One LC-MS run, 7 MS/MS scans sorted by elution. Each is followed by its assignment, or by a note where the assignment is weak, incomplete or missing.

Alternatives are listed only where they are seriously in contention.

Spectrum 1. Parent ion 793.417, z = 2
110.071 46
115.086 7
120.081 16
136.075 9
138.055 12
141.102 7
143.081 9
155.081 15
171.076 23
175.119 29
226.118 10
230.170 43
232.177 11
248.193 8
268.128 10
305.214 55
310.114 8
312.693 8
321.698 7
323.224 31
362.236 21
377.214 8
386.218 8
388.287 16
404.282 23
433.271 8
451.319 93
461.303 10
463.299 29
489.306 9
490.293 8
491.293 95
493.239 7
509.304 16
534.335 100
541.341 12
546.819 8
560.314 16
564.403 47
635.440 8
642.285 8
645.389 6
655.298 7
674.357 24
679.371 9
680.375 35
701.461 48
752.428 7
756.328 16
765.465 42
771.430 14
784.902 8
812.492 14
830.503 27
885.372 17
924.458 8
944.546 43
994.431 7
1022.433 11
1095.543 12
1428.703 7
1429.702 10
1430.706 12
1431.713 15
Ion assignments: b1 = 491.293 | y1 = 451.319 | intact tag = 305.214 | y3 = 701.461 | y2 = 564.403 | imm(H) = 110.071 | y5 = 944.546 | a1 = 463.299 | y4 = 830.503 | b4 = 885.372 | b3 = 756.328 | y4-H2O = 812.492 | y6 = 1095.543 | b5 = 1022.433 | b2 = 642.285 | prec-NH3 2+ = 784.902 | a5 = 994.431
Top hit: [TMTpro]-WC[Trioxidation]NEHLK[TMTpro] - 90%
PTMs: a TMTpro tag on the N-terminus, trioxidation on C2 and a TMTpro tag on K7

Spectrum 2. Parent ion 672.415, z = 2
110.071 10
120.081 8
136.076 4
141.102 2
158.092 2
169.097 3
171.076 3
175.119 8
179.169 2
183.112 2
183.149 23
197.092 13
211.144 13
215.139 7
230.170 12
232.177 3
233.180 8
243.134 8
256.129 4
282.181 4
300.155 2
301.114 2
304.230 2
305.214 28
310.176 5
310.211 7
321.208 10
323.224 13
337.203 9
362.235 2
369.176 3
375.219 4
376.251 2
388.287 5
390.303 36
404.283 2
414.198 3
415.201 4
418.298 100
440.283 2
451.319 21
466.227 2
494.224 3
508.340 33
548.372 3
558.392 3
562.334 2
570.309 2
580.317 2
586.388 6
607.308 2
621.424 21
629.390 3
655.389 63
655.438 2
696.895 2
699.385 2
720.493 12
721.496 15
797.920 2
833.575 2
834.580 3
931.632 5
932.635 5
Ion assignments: y2 = 508.340 | intact tag = 305.214 | y3 = 621.424 | y1 = 451.319 | y4 = 720.493 | b2 = 243.134 | a2 = 215.139 | b4 = 414.198 | b5-NH3 = 494.224 | b3 = 300.155 | y5 = 833.575 | b6-NH3 = 607.308
Top hit: LEGNPIVLGK[TMTpro] - 99%
PTMs: a TMTpro tag on K10 | Taxon: Homo sapiens

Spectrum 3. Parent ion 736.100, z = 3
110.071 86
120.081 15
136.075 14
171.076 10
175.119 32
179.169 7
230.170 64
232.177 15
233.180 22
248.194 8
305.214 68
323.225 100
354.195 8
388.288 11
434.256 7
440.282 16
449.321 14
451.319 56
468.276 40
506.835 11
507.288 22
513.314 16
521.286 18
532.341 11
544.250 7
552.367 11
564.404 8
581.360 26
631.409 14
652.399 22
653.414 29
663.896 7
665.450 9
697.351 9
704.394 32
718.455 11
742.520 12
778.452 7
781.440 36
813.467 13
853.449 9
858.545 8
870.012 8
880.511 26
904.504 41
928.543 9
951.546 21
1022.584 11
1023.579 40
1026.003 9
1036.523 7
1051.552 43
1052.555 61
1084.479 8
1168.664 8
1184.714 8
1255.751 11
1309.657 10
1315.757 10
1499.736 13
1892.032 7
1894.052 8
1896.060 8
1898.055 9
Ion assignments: nothing assigned
Top hit: no peptide assigned

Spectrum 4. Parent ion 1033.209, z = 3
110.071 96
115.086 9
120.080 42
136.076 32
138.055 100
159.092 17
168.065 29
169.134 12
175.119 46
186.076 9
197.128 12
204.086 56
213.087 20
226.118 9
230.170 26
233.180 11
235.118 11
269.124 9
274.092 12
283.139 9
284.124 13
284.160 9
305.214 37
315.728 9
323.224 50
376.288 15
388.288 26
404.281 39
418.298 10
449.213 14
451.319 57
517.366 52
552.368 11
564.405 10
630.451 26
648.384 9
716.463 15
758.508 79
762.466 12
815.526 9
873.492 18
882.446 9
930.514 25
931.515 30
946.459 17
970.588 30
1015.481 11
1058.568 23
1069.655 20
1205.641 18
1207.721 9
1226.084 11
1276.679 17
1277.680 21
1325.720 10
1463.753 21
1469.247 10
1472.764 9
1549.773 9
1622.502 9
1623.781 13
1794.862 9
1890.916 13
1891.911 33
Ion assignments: imm(H) = 110.071 | b4 = 758.508 | b2 = 517.366 | y1 = 175.119 | imm(F) = 120.080 | b1 = 404.281 | intact tag = 305.214 | y17 iso1 = 1891.911 | y9 iso1 = 931.515 | b6 = 970.588 | b3 = 630.451 | y9 = 930.514 | y10 = 1058.568 | y12 iso1 = 1277.680 | internal-PD = 213.087 | b7 = 1069.655 | y8 = 873.492 | y11 = 1205.641 | imm(W) = 159.092 | y12 = 1276.679 | a1 = 376.288 | internal-PDVH = 449.213 | y17 = 1890.916 | internal-HP = 235.118 | y6 = 648.384 | internal-QP = 226.118 | internal-PGN = 269.124 | internal-QGP = 283.139
Top hit: [TMTpro]-VILQPDVHPGNC[Carbamidomethyl]WAFQGPQGFAVVR selected as M+1 - 85%
PTMs: a TMTpro tag on the N-terminus and carbamidomethylation on C12 | Taxon: Homo sapiens

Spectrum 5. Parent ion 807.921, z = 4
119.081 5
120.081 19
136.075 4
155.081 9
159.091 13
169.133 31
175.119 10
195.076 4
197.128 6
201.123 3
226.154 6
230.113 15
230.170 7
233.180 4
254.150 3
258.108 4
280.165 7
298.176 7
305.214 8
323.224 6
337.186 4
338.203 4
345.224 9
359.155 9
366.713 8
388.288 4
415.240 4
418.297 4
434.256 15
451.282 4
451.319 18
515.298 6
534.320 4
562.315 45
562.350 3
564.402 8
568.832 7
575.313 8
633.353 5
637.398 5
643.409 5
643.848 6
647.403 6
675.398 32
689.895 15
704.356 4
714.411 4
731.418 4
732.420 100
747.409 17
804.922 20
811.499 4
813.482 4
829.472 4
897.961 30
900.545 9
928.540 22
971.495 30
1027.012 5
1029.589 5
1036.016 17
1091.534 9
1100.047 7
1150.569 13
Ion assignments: b4 = 732.420 | b2 = 562.315 | b3 = 675.398 | internal-PV-CO = 169.133 | y12 2+ = 897.961 | y13 2+ = 971.495 | b6 = 928.540 | y11 2+ = 804.922 | imm(F) = 120.081 | y14 2+ = 1036.016 | y10 2+ = 747.409 | internal-TQ = 230.113 | b1 = 434.256 | y9 2+ = 689.895 | imm(W) = 159.091 | y16 2+ = 1150.569 | y1 = 175.119 | y3 = 345.224 | internal-TQE = 359.155 | internal-GP = 155.081 | a6 = 900.545 | y15-NH3 2+ = 1091.534 | y5 = 575.313 | intact tag = 305.214 | internal-PVT-H2O = 280.165 | y15 2+ = 1100.047 | y7 2+ = 568.832 | internal-PVT = 298.176 | internal-PV = 197.128 | a3 = 647.403 | y8 2+ = 633.353 | y14-H2O 2+ = 1027.012 | b7 = 1029.589 | internal-QE = 258.108 | b4-H2O = 714.411 | y6 = 704.356 | a2 = 534.320 | b5 = 829.472 | internal-EK[TMTpro] = 562.350 | internal-GPV = 254.150 | internal-VT = 201.123
Top hit: [TMTpro]-EQLGPVTQEFWDN[Deamidated]LEK[TMTpro]ETEGLR selected as M+1 - 90%
PTMs: a TMTpro tag on the N-terminus, deamidation on N13 and a TMTpro tag on K16 | Taxon: Homo sapiens

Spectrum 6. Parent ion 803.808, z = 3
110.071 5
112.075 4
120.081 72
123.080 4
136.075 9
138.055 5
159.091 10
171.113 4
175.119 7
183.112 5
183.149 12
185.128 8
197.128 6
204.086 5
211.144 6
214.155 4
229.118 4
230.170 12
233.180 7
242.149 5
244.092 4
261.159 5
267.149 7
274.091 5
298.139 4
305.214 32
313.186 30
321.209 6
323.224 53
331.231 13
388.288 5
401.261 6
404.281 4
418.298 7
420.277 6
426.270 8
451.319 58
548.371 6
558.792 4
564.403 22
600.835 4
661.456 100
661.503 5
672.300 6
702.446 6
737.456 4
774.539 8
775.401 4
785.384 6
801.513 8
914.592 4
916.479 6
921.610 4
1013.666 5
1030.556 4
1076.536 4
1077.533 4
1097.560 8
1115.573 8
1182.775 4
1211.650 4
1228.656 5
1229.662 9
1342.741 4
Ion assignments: y3 = 661.456 | imm(F) = 120.081 | y1 = 451.319 | intact tag = 305.214 | b3 = 313.186 | y2 = 564.403 | y3 2+ = 331.231 | internal-LP-CO = 183.149 | b11 = 1115.573 | b4 = 426.270 | b2 = 185.128 | b11-H2O = 1097.560 | y4 = 774.539 | internal-LP = 211.144 | b12 = 1228.656 | internal-IF = 261.159 | internal-QL = 242.149 | b7 = 737.456 | internal-QL-CO = 214.155 | y5 = 921.610
Top hit: IAQLPLTGSM[Oxidation]SIIFFLPLK[TMTpro] - 90% / IAQLP[Oxidation]LTGSMSIIFFLPLK[TMTpro] - 5%
The site of the modification is ambiguous.
PTMs: oxidation on M10 and a TMTpro tag on K19 | Taxon: Homo sapiens

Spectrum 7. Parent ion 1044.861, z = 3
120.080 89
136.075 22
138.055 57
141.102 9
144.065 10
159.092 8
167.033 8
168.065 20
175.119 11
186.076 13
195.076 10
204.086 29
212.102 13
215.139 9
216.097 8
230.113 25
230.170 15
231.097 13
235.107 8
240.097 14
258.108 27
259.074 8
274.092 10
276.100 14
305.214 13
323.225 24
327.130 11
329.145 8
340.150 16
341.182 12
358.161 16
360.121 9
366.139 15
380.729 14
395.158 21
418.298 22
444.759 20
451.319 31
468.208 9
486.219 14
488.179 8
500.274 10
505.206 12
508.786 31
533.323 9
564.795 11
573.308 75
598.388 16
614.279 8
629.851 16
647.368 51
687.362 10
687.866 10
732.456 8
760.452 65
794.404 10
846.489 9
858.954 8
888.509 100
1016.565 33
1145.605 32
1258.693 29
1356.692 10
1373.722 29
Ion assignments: b5 = 888.509 | imm(F) = 120.080 | b4 = 760.452 | b3 = 647.368 | b6 = 1016.565 | b7 = 1145.605 | b8 = 1258.693 | b9 = 1373.722 | internal-QE = 258.108 | y2-H2O = 230.113 | b1 = 418.298 | imm(Y) = 136.075 | y3 = 395.158 | internal-EID-H2O = 340.150 | internal-EID = 358.161 | internal-QEID = 486.219 | internal-QE-H2O = 240.097 | internal-QM[Oxidation] = 276.100 | y2-NH3 = 231.097 | intact tag = 305.214 | y4-H2O = 505.206 | b9-NH3 = 1356.692 | internal-LT = 215.139 | b2 = 533.323 | internal-QAE = 329.145 | a4 = 732.456 | internal-SQ = 216.097
Top hit: [TMTpro]-LDNLQQEIDFLTALYQAELSQM[Oxidation]QT - 90%
PTMs: a TMTpro tag on the N-terminus and oxidation on M22 | Taxon: Homo sapiens

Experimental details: organism=Homo sapiens. Proteolysis was carried out with trypsin. Fragment spectra were generated by HCD and measured on Orbitrap Exploris 480.